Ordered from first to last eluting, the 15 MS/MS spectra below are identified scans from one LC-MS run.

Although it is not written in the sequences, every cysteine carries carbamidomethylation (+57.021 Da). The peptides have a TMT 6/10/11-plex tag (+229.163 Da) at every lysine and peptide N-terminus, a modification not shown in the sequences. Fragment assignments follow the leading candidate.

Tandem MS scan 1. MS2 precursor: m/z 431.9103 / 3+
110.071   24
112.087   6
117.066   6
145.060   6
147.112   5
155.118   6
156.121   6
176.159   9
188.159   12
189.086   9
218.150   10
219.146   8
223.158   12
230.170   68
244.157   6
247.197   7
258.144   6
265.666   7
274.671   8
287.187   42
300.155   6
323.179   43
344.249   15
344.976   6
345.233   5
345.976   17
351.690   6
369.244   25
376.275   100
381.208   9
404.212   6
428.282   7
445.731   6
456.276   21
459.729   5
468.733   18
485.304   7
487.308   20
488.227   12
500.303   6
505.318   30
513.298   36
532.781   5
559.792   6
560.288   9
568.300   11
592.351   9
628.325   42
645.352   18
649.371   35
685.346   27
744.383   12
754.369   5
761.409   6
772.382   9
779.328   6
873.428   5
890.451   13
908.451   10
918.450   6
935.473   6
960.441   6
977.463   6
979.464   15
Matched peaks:
112.087,immonium R-NH3
117.066,internal SG-CO
145.060,internal SG
230.170,intact tag
244.157,y(2)-H2O(2+)
265.666,b(3)(2+)
323.179,b(4)(2+)
351.690,b(5)(2+)
376.275,y(1)
456.276,b(2)-NH3
459.729,b(7)(2+)
487.308,y(2)-H2O
505.318,y(2)
513.298,b(3)-NH3
592.351,y(3)
628.325,b(4)-NH3
645.352,b(4)
649.371,y(4)
685.346,b(5)-NH3
772.382,b(6)-NH3
890.451,a(7)
908.451,y(7)
918.450,b(7)
Rank 1: RSGDGSEK
Confidence: 99%

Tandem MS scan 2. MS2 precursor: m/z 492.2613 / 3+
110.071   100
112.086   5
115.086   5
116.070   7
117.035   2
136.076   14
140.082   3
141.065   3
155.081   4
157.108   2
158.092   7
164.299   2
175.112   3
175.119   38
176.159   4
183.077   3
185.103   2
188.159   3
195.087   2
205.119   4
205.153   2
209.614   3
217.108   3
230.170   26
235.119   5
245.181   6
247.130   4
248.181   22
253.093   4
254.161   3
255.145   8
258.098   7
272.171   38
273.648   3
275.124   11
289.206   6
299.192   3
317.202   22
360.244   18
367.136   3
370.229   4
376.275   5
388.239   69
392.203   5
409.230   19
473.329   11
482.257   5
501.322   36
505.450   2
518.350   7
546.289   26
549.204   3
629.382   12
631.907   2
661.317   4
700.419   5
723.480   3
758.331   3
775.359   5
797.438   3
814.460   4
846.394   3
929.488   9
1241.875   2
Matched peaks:
110.071,immonium H
112.086,immonium R-NH3
157.108,y(1)-H2O
158.092,y(1)-NH3
175.119,y(1)
205.119,y(3)(2+)
230.170,intact tag
235.119,internal HP
247.130,internal HH-CO
253.093,internal DH
254.161,y(2)-H2O
255.145,y(2)-NH3
272.171,y(2)
273.648,y(4)(2+)
275.124,internal HH
289.206,a(1)
317.202,b(1)
360.244,a(2)
367.136,internal NDH
370.229,b(2)-H2O
388.239,b(2)
392.203,y(3)-NH3
409.230,y(3)
473.329,a(3)
501.322,b(3)
546.289,y(4)
629.382,b(4)
661.317,y(5)
700.419,b(5)
758.331,y(6)-NH3
775.359,y(6)
797.438,b(6)-NH3
814.460,b(6)
846.394,y(7)
929.488,b(7)
Rank 1: SAIQANDHHPR
Confidence: 99%

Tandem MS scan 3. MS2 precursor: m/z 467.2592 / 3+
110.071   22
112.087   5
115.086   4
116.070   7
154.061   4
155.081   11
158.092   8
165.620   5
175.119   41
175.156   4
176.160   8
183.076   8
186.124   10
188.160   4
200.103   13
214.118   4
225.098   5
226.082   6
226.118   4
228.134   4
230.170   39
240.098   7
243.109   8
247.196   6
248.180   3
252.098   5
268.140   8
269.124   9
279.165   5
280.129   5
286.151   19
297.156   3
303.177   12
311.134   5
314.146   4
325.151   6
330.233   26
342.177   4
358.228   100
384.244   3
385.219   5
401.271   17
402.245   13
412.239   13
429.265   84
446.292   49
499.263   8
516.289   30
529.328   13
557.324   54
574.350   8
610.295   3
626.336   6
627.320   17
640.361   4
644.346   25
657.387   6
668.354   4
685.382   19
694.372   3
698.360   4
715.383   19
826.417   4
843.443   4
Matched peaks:
112.087,immonium R-NH3
158.092,y(1)-NH3
175.119,y(1)
186.124,internal NV-CO
200.103,internal AQ
214.118,internal NV
228.134,internal VQ
230.170,intact tag
243.109,internal QN
286.151,y(2)-NH3
303.177,y(2)
314.146,internal AQN
330.233,a(1)
342.177,internal QNV
358.228,b(1)
385.219,y(3)-NH3
401.271,a(2)
402.245,y(3)
412.239,b(2)-NH3
429.265,b(2)
499.263,y(4)-NH3
516.289,y(4)
529.328,a(3)
557.324,b(3)
627.320,y(5)-NH3
644.346,y(5)
657.387,a(4)
668.354,b(4)-NH3
685.382,b(4)
698.360,y(6)-NH3
715.383,y(6)
826.417,y(7)-NH3
843.443,y(7)
Rank 1: QAQQAQNVQR
Confidence: 99%

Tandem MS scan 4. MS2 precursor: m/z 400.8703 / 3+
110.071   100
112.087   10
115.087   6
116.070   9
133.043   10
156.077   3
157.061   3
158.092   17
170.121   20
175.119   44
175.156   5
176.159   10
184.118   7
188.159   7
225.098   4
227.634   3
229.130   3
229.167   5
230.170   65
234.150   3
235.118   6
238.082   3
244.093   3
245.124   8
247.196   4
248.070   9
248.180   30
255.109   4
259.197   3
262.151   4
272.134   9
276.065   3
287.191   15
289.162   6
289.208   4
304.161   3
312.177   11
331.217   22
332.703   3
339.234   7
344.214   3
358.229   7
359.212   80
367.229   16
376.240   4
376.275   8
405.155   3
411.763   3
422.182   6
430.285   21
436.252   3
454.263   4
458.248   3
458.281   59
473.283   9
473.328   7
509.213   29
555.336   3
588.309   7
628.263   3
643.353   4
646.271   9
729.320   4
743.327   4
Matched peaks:
110.071,immonium H
112.087,immonium R-NH3
133.043,immonium C(cam)
158.092,y(1)-NH3
175.119,y(1)
225.098,internal HS
230.170,intact tag
235.118,internal PH
245.124,y(2)-NH3
248.070,internal SC
255.109,y(4)(2+)
262.151,y(2)
331.217,a(1)
359.212,b(1)
405.155,y(3)-NH3
422.182,y(3)
430.285,a(2)
458.281,b(2)
509.213,y(4)
555.336,b(3)
628.263,y(5)-H2O
646.271,y(5)
743.327,y(6)
Rank 1: EVPHSCSR
Confidence: 99%

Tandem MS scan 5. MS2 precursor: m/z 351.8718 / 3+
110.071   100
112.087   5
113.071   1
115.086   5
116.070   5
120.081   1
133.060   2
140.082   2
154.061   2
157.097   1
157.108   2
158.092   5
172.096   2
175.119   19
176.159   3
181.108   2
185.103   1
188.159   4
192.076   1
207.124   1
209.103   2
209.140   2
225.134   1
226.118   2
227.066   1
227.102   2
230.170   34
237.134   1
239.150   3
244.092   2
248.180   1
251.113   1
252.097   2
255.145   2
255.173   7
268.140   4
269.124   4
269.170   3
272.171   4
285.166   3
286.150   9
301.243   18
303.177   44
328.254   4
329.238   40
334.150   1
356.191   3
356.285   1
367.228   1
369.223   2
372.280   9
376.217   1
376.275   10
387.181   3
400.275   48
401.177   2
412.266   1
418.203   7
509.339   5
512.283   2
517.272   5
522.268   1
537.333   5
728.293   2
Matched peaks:
110.071,immonium H
112.087,immonium R-NH3
157.108,y(1)-H2O
158.092,y(1)-NH3
175.119,y(1)
181.108,internal AH-CO
209.103,internal AH
209.140,internal HV-CO
230.170,intact tag
237.134,internal HV
244.092,internal DQ
269.170,b(3)(2+)
285.166,y(2)-H2O
286.150,y(2)-NH3
301.243,a(1)
303.177,y(2)
329.238,b(1)
372.280,a(2)
376.217,b(5)(2+)
400.275,b(2)
401.177,y(3)-NH3
418.203,y(3)
509.339,a(3)
517.272,y(4)
537.333,b(3)
Rank 1: VAHVDQR
Confidence: 99%

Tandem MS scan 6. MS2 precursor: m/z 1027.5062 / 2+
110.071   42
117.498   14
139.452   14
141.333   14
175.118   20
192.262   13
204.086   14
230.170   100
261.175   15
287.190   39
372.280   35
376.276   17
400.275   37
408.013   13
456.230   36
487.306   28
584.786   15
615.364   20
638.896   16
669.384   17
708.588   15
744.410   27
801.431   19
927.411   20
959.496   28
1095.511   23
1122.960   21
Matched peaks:
110.071,immonium H
175.118,y(1)
230.170,intact tag
287.190,b(1)
372.280,a(2)
400.275,b(2)
456.230,y(4)
487.306,b(3)
615.364,b(4)
744.410,b(5)
801.431,b(6)
959.496,b(8)
1095.511,y(11)
Rank 1: GLSQEGTGPPTSAGEGHSR
Confidence: 99%

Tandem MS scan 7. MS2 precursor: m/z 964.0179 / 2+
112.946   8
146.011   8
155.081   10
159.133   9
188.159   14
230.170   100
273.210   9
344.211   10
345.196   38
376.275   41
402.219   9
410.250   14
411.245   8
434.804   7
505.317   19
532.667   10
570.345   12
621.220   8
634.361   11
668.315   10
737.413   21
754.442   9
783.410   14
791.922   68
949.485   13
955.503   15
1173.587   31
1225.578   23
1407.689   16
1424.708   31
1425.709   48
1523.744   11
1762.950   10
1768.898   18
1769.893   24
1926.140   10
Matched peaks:
230.170,intact tag
345.196,b(1)
376.275,y(1)
402.219,b(2)
410.250,internal GPVR
505.317,y(2)
634.361,y(3)
737.413,b(5)-NH3
754.442,b(5)
783.410,y(12)-NH3(2+)
791.922,y(12)(2+)
955.503,p-NH3(2+)
1173.587,y(8)
Rank 1: DGPVRPQNAEEEK
Confidence: 99%

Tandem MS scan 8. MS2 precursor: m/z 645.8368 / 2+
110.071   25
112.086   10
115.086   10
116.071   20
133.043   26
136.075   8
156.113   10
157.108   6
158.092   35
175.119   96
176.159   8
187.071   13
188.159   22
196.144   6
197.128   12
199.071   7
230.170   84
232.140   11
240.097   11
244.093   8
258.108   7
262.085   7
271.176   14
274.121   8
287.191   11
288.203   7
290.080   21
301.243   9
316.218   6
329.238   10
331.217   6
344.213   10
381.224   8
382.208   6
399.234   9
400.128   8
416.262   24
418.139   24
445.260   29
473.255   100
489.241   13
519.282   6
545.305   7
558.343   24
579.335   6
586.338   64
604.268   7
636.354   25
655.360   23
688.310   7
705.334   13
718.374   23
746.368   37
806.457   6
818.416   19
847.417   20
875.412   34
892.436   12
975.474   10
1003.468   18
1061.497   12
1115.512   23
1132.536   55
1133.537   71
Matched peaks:
112.086,immonium R-NH3
133.043,immonium C(cam)
157.108,y(1)-H2O
158.092,y(1)-NH3
175.119,y(1)
187.071,internal GE
230.170,intact tag
240.097,internal EQ-H2O
258.108,internal EQ
262.085,internal CE-CO
271.176,y(2)-NH3
274.121,internal IC
287.191,b(1)
288.203,y(2)
290.080,internal CE
316.218,a(2)
344.213,b(2)
399.234,y(3)-NH3
400.128,internal CEQ-H2O
416.262,y(3)
418.139,internal CEQ
445.260,a(3)
473.255,b(3)
545.305,y(4)
558.343,a(4)
586.338,b(4)
688.310,y(5)-NH3
705.334,y(5)
718.374,a(5)
746.368,b(5)
818.416,y(6)
847.417,a(6)
875.412,b(6)
975.474,a(7)
1003.468,b(7)
Rank 1: GGEICEQLR
Confidence: 99%

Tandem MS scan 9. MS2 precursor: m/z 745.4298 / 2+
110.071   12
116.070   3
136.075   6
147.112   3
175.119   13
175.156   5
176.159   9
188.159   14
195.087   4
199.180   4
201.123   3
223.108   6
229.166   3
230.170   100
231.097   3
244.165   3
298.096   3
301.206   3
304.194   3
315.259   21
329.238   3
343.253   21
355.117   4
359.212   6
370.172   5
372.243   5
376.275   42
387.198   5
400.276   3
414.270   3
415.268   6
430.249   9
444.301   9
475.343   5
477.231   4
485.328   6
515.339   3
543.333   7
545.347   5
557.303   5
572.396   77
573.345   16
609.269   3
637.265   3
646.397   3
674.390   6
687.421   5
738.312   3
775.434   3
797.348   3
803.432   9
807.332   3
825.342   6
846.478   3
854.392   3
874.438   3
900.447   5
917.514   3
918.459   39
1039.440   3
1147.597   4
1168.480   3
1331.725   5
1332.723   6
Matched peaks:
230.170,intact tag
231.097,internal TE
315.259,a(1)
343.253,b(1)
376.275,y(1)
444.301,b(2)
475.343,y(2)
545.347,a(3)
572.396,y(3)
573.345,b(3)
646.397,a(4)
674.390,b(4)
687.421,y(4)
775.434,a(5)
803.432,b(5)
900.447,b(6)-H2O
917.514,y(6)
918.459,b(6)
1147.597,y(8)
Rank 1: ITETEDPVK
Confidence: 99%

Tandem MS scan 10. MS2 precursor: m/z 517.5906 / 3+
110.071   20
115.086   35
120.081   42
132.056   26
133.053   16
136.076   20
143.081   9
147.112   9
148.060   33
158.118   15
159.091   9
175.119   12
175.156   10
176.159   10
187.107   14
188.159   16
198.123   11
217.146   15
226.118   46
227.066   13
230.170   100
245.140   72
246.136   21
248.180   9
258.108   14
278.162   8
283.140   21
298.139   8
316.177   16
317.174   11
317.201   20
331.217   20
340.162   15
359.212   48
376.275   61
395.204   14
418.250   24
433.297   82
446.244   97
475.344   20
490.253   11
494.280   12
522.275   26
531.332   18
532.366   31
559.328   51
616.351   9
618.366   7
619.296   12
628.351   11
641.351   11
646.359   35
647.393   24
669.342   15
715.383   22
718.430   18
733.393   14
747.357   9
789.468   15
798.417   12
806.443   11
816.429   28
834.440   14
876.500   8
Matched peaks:
148.060,y(1)
230.170,intact tag
283.140,internal PQG
317.201,b(1)
340.162,internal PQGG
418.250,a(2)
446.244,b(2)
531.332,a(3)
559.328,b(3)
618.366,a(4)
628.351,b(4)-H2O
646.359,b(4)
715.383,b(5)-H2O
733.393,b(5)
806.443,a(6)
816.429,b(6)-H2O
834.440,b(6)
Rank 1: SEISSTVPQGGME
Confidence: 99%

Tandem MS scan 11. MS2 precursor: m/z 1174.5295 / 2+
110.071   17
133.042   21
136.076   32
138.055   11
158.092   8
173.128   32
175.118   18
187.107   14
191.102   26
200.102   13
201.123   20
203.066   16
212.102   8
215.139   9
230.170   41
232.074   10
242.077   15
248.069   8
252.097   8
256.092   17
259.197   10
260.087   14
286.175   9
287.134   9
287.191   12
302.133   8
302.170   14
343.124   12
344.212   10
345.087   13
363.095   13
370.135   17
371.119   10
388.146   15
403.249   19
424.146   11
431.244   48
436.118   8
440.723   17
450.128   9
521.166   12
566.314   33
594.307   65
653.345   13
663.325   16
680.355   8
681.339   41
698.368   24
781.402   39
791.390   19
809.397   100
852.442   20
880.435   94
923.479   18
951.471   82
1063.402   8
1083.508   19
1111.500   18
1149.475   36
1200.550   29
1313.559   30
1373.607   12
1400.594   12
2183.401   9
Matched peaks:
133.042,immonium C(cam)
136.076,immonium Y
173.128,internal SL-CO
187.107,internal VS
191.102,y(2)
200.102,internal QA
201.123,internal SL
203.066,internal SD
215.139,internal LT
230.170,intact tag
232.074,internal AC
242.077,internal GSD-H2O
248.069,internal CS
259.197,a(1)
260.087,internal GSD
286.175,y(3)-H2O
287.134,internal SQA
287.191,b(1)
302.133,internal SDV
302.170,internal SLT
344.212,b(2)
345.087,internal CSD-H2O
363.095,internal CSD
388.146,internal QGSD
403.249,a(3)
431.244,b(3)
450.128,internal CSDS
566.314,a(4)
594.307,b(4)
653.345,a(5)
663.325,b(5)-H2O
681.339,b(5)
781.402,a(6)
791.390,b(6)-H2O
809.397,b(6)
852.442,a(7)
880.435,b(7)
923.479,a(8)
951.471,b(8)
1083.508,a(9)
1111.500,b(9)
1313.559,b(11)
1400.594,b(12)
Rank 1: GGSYSQAACSDSAQGSDVSLTA
Confidence: 99%

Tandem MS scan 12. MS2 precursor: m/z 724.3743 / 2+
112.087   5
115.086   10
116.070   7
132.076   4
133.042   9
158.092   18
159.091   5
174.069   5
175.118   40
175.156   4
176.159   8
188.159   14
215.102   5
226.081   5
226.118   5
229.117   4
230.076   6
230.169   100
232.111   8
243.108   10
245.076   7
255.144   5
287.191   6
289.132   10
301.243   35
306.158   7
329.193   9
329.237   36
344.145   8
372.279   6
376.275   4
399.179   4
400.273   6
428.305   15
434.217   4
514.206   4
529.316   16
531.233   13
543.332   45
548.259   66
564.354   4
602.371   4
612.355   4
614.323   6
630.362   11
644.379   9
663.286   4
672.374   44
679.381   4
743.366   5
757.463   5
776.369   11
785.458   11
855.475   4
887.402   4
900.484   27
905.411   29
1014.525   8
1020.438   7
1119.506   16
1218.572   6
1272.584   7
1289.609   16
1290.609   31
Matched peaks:
112.087,immonium R-NH3
158.092,y(1)-NH3
175.118,y(1)
215.102,internal VD
229.117,internal LD
230.076,internal DN
230.169,intact tag
243.108,internal NQ
245.076,internal DE
289.132,y(2)-NH3
301.243,a(1)
306.158,y(2)
329.237,b(1)
344.145,internal VDE
428.305,b(2)
434.217,y(3)
531.233,y(4)-NH3
543.332,b(3)
548.259,y(4)
644.379,a(4)
663.286,y(5)
672.374,b(4)
757.463,a(5)
776.369,y(6)
785.458,b(5)
887.402,y(7)-H2O
900.484,b(6)
905.411,y(7)
1014.525,b(7)
1020.438,y(8)
1119.506,y(9)
Rank 1: VVDELDNQMR
Confidence: 99%

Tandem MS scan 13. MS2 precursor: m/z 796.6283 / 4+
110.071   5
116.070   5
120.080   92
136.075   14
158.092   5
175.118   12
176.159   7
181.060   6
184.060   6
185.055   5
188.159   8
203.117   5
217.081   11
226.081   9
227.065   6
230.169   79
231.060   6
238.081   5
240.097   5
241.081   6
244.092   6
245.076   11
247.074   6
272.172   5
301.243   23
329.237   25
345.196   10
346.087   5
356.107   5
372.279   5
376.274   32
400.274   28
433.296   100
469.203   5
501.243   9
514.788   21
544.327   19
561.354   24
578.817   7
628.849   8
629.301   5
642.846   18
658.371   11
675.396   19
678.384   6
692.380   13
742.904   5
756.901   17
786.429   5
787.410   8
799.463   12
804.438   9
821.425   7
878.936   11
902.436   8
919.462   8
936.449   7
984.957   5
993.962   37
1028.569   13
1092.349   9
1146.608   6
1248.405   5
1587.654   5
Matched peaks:
120.080,immonium F
136.075,immonium Y
217.081,internal ED-CO
227.065,internal ED-H2O
230.169,intact tag
231.060,internal DD
244.092,internal DQ
245.076,internal ED
247.074,internal MD
301.243,a(1)
329.237,b(1)
346.087,internal DDD
372.279,a(2)
376.274,y(1)
400.274,b(2)
433.296,y(2)
469.203,internal PDQQ
514.788,b(7)(2+)
544.327,y(3)-NH3
561.354,y(3)
578.817,b(8)(2+)
629.301,internal PYRPD
642.846,b(9)(2+)
658.371,y(4)-NH3
675.396,y(4)
692.380,b(10)(2+)
756.901,b(11)(2+)
786.429,y(5)-H2O
787.410,y(5)-NH3
799.463,b(5)-NH3
804.438,y(5)
821.425,b(12)(2+)
878.936,b(13)(2+)
902.436,y(6)-NH3
919.462,y(6)
936.449,b(14)(2+)
984.957,b(15)-H2O(2+)
993.962,b(15)(2+)
1028.569,b(7)
Rank 1: VAPYRPDQQVEEDDDFMDENQGK
Confidence: 99%

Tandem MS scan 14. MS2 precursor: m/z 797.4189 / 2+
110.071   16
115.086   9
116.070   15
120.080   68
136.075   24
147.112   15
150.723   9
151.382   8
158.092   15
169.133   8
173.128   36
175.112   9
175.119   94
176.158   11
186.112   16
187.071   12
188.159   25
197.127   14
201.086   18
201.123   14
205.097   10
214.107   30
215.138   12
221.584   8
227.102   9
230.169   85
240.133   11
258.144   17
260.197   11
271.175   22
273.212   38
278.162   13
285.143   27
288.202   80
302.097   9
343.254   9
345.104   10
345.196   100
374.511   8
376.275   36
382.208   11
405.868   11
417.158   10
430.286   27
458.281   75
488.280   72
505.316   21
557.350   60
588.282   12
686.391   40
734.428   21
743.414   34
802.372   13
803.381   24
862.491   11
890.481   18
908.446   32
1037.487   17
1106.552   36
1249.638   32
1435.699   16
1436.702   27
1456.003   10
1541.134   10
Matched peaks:
120.080,immonium F
158.092,y(1)-NH3
175.119,y(1)
187.071,internal EG
201.086,internal AE
205.097,internal GF
230.169,intact tag
271.175,y(2)-NH3
288.202,y(2)
345.196,b(1)
417.158,internal TDAE
430.286,a(2)
458.281,b(2)
488.280,y(4)
557.350,b(3)
686.391,b(4)
743.414,b(5)
862.491,a(6)
890.481,b(6)
908.446,y(8)
1037.487,y(9)
1106.552,b(8)
1249.638,y(11)
Rank 1: DLVEGFTDAEIR
Confidence: 99%

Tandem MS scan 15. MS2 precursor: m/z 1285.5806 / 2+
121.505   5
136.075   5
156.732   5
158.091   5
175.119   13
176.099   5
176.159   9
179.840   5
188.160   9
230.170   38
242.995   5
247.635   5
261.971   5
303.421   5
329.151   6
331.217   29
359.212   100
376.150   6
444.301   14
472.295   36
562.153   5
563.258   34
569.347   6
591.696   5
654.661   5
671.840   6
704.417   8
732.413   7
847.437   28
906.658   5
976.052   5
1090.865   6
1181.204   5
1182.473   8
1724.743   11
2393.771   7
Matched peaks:
136.075,immonium Y
158.091,y(1)-NH3
175.119,y(1)
230.170,intact tag
331.217,a(1)
359.212,b(1)
376.150,internal PYD
444.301,a(2)
472.295,b(2)
563.258,y(4)
569.347,b(3)
704.417,a(4)
732.413,b(4)
847.437,b(5)
1182.473,y(11)
Rank 1: ELPYDPVDTEGFGEGGDMQER
Confidence: 90%

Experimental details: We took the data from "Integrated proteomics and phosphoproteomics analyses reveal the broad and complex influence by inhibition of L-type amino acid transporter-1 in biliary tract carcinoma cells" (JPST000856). This sample is of Homo sapiens origin. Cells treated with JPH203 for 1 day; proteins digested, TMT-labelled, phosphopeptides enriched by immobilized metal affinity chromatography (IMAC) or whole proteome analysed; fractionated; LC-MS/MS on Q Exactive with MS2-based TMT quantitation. The digestion used trypsin. Instrument: Q Exactive.